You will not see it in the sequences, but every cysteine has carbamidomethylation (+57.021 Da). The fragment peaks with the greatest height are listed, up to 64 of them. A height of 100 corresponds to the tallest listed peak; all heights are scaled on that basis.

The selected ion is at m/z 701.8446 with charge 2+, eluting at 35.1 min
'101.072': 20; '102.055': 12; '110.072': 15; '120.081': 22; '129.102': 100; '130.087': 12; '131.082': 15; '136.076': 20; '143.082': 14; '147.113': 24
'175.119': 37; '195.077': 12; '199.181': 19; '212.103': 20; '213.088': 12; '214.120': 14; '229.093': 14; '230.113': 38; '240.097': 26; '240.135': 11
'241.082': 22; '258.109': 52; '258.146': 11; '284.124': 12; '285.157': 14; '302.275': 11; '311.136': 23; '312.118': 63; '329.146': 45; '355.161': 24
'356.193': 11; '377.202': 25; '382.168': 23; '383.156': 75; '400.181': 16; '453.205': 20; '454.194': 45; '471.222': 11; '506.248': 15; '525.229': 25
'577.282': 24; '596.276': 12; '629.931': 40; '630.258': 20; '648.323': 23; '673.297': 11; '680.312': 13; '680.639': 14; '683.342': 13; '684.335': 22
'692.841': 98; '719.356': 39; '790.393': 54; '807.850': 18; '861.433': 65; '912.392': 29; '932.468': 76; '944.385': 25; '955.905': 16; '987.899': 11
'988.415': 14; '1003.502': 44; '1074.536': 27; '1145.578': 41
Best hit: QEAAAAAAAAAETEK (99%)
PTMs: none
Precursor mass error: +0.8 ppm
Matched intensity: 73%
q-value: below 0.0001
Source protein: Uncharacterized protein (Esi_0058_0012, D7G4Q7)
Protein positions: 1079-1093
Species: Ectocarpus siliculosus
Observed mass: 1401.675 Da
Order not fixed by the main ion series: Q1-E2, T13-E14
What each peak is:
'101.072': 20 a1; '102.055': 12 immonium E; '110.072': 15 n/a; '120.081': 22 n/a; '129.102': 100 y1-18; '130.087': 12 y1-17; '131.082': 15 n/a; '136.076': 20 n/a; '143.082': 14 AA internal; '147.113': 24 y1
'175.119': 37 n/a; '195.077': 12 n/a; '199.181': 19 n/a; '212.103': 20 n/a; '213.088': 12 n/a; '214.120': 14 AAA internal; '229.093': 14 n/a; '230.113': 38 a2; '240.097': 26 b2-18; '240.135': 11 n/a
'241.082': 22 b2-17; '258.109': 52 b2; '258.146': 11 y2-18; '284.124': 12 n/a; '285.157': 14 AAAA internal; '302.275': 11 n/a; '311.136': 23 b3-18; '312.118': 63 b3-17; '329.146': 45 b3; '355.161': 24 n/a
'356.193': 11 n/a; '377.202': 25 y3; '382.168': 23 b4-18; '383.156': 75 b4-17; '400.181': 16 b4; '453.205': 20 b5-18; '454.194': 45 b5-17; '471.222': 11 b5; '506.248': 15 y4; '525.229': 25 b6-17
'577.282': 24 y5; '596.276': 12 b7-17; '629.931': 40 n/a; '630.258': 20 n/a; '648.323': 23 y6; '673.297': 11 n/a; '680.312': 13 n/a; '680.639': 14 n/a; '683.342': 13 n/a; '684.335': 22 b8
'692.841': 98 parent-18^2; '719.356': 39 y7; '790.393': 54 y8; '807.850': 18 n/a; '861.433': 65 y9; '912.392': 29 n/a; '932.468': 76 y10; '944.385': 25 n/a; '955.905': 16 n/a; '987.899': 11 n/a
'988.415': 14 n/a; '1003.502': 44 y11; '1074.536': 27 y12; '1145.578': 41 y13

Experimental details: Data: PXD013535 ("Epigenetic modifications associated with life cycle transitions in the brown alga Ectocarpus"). This one is from Ectocarpus siliculosus. Sample details: strain: Ec32; material: histones from isolated nuclei; extract: acid-extracted histones, SDS-PAGE gel band, protease digest. Cleaved with trypsin. These are HCD spectra acquired on Q Exactive HF-X.